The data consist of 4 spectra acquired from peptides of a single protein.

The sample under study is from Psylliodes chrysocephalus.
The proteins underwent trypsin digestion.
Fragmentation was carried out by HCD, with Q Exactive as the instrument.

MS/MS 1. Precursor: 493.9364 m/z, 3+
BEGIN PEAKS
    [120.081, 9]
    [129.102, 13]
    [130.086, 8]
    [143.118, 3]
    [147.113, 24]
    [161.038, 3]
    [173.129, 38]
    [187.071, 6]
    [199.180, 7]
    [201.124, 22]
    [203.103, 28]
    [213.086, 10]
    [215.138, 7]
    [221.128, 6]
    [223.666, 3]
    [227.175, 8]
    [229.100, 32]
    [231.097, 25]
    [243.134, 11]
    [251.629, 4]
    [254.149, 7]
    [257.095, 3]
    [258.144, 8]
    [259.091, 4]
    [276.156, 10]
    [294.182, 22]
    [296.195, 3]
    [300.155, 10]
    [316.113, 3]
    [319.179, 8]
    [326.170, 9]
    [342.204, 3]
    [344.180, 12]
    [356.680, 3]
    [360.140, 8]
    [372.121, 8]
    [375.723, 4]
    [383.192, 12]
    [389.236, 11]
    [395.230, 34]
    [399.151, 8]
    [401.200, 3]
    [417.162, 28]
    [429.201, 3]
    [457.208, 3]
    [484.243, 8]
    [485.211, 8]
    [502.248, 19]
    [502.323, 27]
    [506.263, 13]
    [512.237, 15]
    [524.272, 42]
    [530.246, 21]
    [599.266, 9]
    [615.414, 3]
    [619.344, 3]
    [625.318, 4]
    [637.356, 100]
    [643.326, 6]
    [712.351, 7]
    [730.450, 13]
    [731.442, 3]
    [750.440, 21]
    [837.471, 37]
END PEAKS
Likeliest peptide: TEEGILSILETFK
Confidence: 0.99
Annotated peaks:
BEGIN PEAKS
    [120.081, 9] "F immonium"
    [129.102, 13] "y1-H2O"
    [130.086, 8] "y1-NH3"
    [143.118, 3] "none"
    [147.113, 24] "y1"
    [161.038, 3] "none"
    [173.129, 38] "int(LS-CO)"
    [187.071, 6] "int(EG)"
    [199.180, 7] "int(IL-CO)"
    [201.124, 22] "int(LS)"
    [203.103, 28] "a2"
    [213.086, 10] "b2-H2O"
    [215.138, 7] "int(LE-CO)"
    [221.128, 6] "none"
    [223.666, 3] "none"
    [227.175, 8] "int(IL)"
    [229.100, 32] "none"
    [231.097, 25] "b2"
    [243.134, 11] "int(LE)"
    [251.629, 4] "none"
    [254.149, 7] "none"
    [257.095, 3] "none"
    [258.144, 8] "none"
    [259.091, 4] "int(EE)"
    [276.156, 10] "none"
    [294.182, 22] "y2"
    [296.195, 3] "none"
    [300.155, 10] "int(EGI)"
    [316.113, 3] "int(EEG)"
    [319.179, 8] "y5 2+"
    [326.170, 9] "int(LET-H2O)"
    [342.204, 3] "none"
    [344.180, 12] "int(LET)"
    [356.680, 3] "none"
    [360.140, 8] "b3"
    [372.121, 8] "none"
    [375.723, 4] "y6 2+"
    [383.192, 12] "none"
    [389.236, 11] "none"
    [395.230, 34] "y3"
    [399.151, 8] "b4-H2O"
    [401.200, 3] "none"
    [417.162, 28] "b4"
    [429.201, 3] "int(EEGI)"
    [457.208, 3] "none"
    [484.243, 8] "none"
    [485.211, 8] "none"
    [502.248, 19] "a5"
    [502.323, 27] "none"
    [506.263, 13] "y4-H2O"
    [512.237, 15] "b5-H2O"
    [524.272, 42] "y4"
    [530.246, 21] "b5"
    [599.266, 9] "none"
    [615.414, 3] "none"
    [619.344, 3] "y5-H2O"
    [625.318, 4] "b6-H2O"
    [637.356, 100] "y5"
    [643.326, 6] "b6"
    [712.351, 7] "b7-H2O"
    [730.450, 13] "none"
    [731.442, 3] "none"
    [750.440, 21] "y6"
    [837.471, 37] "y7"
END PEAKS

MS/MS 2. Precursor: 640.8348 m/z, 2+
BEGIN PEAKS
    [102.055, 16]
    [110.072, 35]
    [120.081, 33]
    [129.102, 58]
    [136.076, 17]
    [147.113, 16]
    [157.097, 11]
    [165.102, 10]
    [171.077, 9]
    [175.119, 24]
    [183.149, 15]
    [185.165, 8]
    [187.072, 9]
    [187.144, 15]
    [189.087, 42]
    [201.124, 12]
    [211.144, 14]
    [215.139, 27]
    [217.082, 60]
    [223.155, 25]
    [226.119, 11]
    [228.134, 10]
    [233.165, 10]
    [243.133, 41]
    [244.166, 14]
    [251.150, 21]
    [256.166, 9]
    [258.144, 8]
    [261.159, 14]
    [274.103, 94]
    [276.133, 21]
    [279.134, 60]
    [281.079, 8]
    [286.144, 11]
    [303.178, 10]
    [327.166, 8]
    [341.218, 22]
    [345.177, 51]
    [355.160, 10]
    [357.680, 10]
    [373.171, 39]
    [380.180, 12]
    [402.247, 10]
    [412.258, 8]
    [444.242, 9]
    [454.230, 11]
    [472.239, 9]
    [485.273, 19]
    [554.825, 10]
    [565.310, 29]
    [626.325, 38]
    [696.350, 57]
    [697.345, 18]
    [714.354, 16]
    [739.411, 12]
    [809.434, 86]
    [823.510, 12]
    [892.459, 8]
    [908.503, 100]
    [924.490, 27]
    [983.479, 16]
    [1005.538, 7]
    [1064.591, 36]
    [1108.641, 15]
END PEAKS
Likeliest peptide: SEGVVLMYVQR
Confidence: 0.99
Annotated peaks:
BEGIN PEAKS
    [102.055, 16] "E immonium"
    [110.072, 35] "none"
    [120.081, 33] "none"
    [129.102, 58] "int(GV-CO)"
    [136.076, 17] "Y immonium"
    [147.113, 16] "none"
    [157.097, 11] "int(GV)"
    [165.102, 10] "none"
    [171.077, 9] "none"
    [175.119, 24] "y1"
    [183.149, 15] "none"
    [185.165, 8] "none"
    [187.072, 9] "int(EG)"
    [187.144, 15] "none"
    [189.087, 42] "a2"
    [201.124, 12] "none"
    [211.144, 14] "none"
    [215.139, 27] "none"
    [217.082, 60] "b2"
    [223.155, 25] "none"
    [226.119, 11] "none"
    [228.134, 10] "int(VQ)"
    [233.165, 10] "none"
    [243.133, 41] "none"
    [244.166, 14] "none"
    [251.150, 21] "none"
    [256.166, 9] "int(GVV)"
    [258.144, 8] "none"
    [261.159, 14] "none"
    [274.103, 94] "b3"
    [276.133, 21] "none"
    [279.134, 60] "none"
    [281.079, 8] "none"
    [286.144, 11] "none"
    [303.178, 10] "y2"
    [327.166, 8] "none"
    [341.218, 22] "none"
    [345.177, 51] "a4"
    [355.160, 10] "b4-H2O"
    [357.680, 10] "none"
    [373.171, 39] "b4"
    [380.180, 12] "none"
    [402.247, 10] "y3"
    [412.258, 8] "none"
    [444.242, 9] "a5"
    [454.230, 11] "b5-H2O"
    [472.239, 9] "b5"
    [485.273, 19] "none"
    [554.825, 10] "none"
    [565.310, 29] "y4"
    [626.325, 38] "none"
    [696.350, 57] "y5"
    [697.345, 18] "none"
    [714.354, 16] "none"
    [739.411, 12] "none"
    [809.434, 86] "y6"
    [823.510, 12] "none"
    [892.459, 8] "none"
    [908.503, 100] "y7"
    [924.490, 27] "none"
    [983.479, 16] "none"
    [1005.538, 7] "none"
    [1064.591, 36] "y9"
    [1108.641, 15] "none"
END PEAKS

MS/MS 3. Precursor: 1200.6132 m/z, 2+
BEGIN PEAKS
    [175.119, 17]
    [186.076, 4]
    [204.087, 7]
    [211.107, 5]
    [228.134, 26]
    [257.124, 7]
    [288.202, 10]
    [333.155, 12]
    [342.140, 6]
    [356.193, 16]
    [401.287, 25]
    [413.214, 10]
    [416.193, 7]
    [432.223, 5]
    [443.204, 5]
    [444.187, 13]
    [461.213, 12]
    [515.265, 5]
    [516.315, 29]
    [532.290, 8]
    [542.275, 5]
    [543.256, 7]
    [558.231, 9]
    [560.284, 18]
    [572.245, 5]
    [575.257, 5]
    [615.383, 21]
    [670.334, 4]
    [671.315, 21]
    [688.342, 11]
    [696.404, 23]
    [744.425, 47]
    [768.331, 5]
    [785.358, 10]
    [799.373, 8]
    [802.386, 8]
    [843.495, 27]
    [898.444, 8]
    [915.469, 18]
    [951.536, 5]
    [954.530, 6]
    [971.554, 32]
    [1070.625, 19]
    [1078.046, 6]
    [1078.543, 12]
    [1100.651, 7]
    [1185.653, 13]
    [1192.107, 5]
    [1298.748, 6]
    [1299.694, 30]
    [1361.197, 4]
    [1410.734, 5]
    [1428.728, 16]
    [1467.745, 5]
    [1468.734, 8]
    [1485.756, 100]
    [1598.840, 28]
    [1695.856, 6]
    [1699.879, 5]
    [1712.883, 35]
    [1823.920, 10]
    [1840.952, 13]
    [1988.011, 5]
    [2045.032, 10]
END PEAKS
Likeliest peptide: VQQGFQNLGENDVQVEVDLLR
Confidence: 0.99
Annotated peaks:
BEGIN PEAKS
    [175.119, 17] "y1"
    [186.076, 4] "none"
    [204.087, 7] "none"
    [211.107, 5] "b2-NH3"
    [228.134, 26] "b2"
    [257.124, 7] "int(QQ)"
    [288.202, 10] "y2"
    [333.155, 12] "int(QGF)"
    [342.140, 6] "none"
    [356.193, 16] "b3"
    [401.287, 25] "y3"
    [413.214, 10] "b4"
    [416.193, 7] "none"
    [432.223, 5] "none"
    [443.204, 5] "none"
    [444.187, 13] "none"
    [461.213, 12] "int(QQGF)"
    [515.265, 5] "none"
    [516.315, 29] "y4"
    [532.290, 8] "a5"
    [542.275, 5] "b5-H2O"
    [543.256, 7] "b5-NH3"
    [558.231, 9] "none"
    [560.284, 18] "b5"
    [572.245, 5] "none"
    [575.257, 5] "none"
    [615.383, 21] "y5"
    [670.334, 4] "b6-H2O"
    [671.315, 21] "b6-NH3"
    [688.342, 11] "b6"
    [696.404, 23] "none"
    [744.425, 47] "y6"
    [768.331, 5] "none"
    [785.358, 10] "b7-NH3"
    [799.373, 8] "none"
    [802.386, 8] "b7"
    [843.495, 27] "y7"
    [898.444, 8] "b8-NH3"
    [915.469, 18] "b8"
    [951.536, 5] "none"
    [954.530, 6] "y8-NH3"
    [971.554, 32] "y8"
    [1070.625, 19] "y9"
    [1078.046, 6] "y19-H2O 2+"
    [1078.543, 12] "y19-NH3 2+"
    [1100.651, 7] "none"
    [1185.653, 13] "y10"
    [1192.107, 5] "p-NH3 2+"
    [1298.748, 6] "none"
    [1299.694, 30] "y11"
    [1361.197, 4] "none"
    [1410.734, 5] "y12-H2O"
    [1428.728, 16] "y12"
    [1467.745, 5] "y13-H2O"
    [1468.734, 8] "y13-NH3"
    [1485.756, 100] "y13"
    [1598.840, 28] "y14"
    [1695.856, 6] "y15-NH3"
    [1699.879, 5] "none"
    [1712.883, 35] "y15"
    [1823.920, 10] "y16-NH3"
    [1840.952, 13] "y16"
    [1988.011, 5] "y17"
    [2045.032, 10] "y18"
END PEAKS

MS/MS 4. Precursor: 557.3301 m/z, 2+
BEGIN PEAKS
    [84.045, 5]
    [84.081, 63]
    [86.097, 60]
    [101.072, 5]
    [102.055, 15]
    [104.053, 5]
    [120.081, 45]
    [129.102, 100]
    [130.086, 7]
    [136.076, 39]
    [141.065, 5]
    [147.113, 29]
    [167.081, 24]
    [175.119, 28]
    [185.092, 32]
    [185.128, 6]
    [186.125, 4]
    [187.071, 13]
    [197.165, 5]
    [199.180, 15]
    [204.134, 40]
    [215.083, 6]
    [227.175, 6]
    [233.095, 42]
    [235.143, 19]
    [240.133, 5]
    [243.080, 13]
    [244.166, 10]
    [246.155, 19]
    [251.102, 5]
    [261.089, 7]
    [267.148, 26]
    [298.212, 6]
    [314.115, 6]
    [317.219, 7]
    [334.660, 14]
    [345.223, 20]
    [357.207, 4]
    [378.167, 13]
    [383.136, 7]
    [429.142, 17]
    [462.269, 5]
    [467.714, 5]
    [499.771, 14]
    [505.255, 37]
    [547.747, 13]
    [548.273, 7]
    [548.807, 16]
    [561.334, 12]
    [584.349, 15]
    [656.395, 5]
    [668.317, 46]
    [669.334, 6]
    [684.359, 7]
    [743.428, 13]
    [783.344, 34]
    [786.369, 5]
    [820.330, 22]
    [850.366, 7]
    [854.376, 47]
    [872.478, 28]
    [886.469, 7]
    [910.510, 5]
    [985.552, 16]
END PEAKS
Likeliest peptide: KLESPEIIGK
Confidence: 0.99
Annotated peaks:
BEGIN PEAKS
    [84.045, 5] "E-H2O immonium"
    [84.081, 63] "K-NH3 immonium"
    [86.097, 60] "L/I immonium"
    [101.072, 5] "none"
    [102.055, 15] "E immonium"
    [104.053, 5] "none"
    [120.081, 45] "none"
    [129.102, 100] "y1-H2O"
    [130.086, 7] "y1-NH3"
    [136.076, 39] "none"
    [141.065, 5] "none"
    [147.113, 29] "y1"
    [167.081, 24] "none"
    [175.119, 28] "none"
    [185.092, 32] "none"
    [185.128, 6] "none"
    [186.125, 4] "y2-H2O"
    [187.071, 13] "none"
    [197.165, 5] "none"
    [199.180, 15] "none"
    [204.134, 40] "y2"
    [215.083, 6] "none"
    [227.175, 6] "none"
    [233.095, 42] "none"
    [235.143, 19] "none"
    [240.133, 5] "none"
    [243.080, 13] "none"
    [244.166, 10] "none"
    [246.155, 19] "none"
    [251.102, 5] "none"
    [261.089, 7] "none"
    [267.148, 26] "none"
    [298.212, 6] "none"
    [314.115, 6] "none"
    [317.219, 7] "y3"
    [334.660, 14] "none"
    [345.223, 20] "none"
    [357.207, 4] "none"
    [378.167, 13] "none"
    [383.136, 7] "none"
    [429.142, 17] "none"
    [462.269, 5] "none"
    [467.714, 5] "none"
    [499.771, 14] "none"
    [505.255, 37] "none"
    [547.747, 13] "none"
    [548.273, 7] "none"
    [548.807, 16] "p-NH3 2+"
    [561.334, 12] "none"
    [584.349, 15] "none"
    [656.395, 5] "y6"
    [668.317, 46] "none"
    [669.334, 6] "none"
    [684.359, 7] "b6"
    [743.428, 13] "y7"
    [783.344, 34] "none"
    [786.369, 5] "none"
    [820.330, 22] "none"
    [850.366, 7] "none"
    [854.376, 47] "none"
    [872.478, 28] "y8"
    [886.469, 7] "none"
    [910.510, 5] "b8"
    [985.552, 16] "y9"
END PEAKS

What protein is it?
Uncharacterized protein (PSYICH_LOCUS14928, A0A9P0GMS7).